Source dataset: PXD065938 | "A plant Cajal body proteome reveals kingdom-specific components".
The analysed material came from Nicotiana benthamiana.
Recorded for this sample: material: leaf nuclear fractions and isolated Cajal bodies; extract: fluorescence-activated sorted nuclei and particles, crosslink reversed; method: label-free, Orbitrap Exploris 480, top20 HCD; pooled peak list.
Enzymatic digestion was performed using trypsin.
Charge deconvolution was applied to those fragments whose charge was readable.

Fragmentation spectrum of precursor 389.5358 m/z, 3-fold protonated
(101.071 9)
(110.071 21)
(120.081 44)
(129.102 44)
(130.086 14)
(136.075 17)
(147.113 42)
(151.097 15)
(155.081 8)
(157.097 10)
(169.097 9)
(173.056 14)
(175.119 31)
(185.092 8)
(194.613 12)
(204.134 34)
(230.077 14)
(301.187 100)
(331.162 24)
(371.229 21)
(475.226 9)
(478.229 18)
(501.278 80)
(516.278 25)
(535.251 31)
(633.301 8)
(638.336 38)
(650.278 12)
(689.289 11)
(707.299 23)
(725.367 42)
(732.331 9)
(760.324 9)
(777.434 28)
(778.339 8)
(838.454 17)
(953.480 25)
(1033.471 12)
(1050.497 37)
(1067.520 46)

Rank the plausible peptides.
VNDLSHPQTR
P(correct): 99%

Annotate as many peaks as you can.
imm Q	101.071
imm H	110.071
y1	175.119
y4	501.278
y5	638.336
y6	725.367
y7	838.454
y8	953.480
y9-NH3	1050.497
y9	1067.520

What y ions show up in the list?
y1, y4, y5, y6, y7, y8 and y9.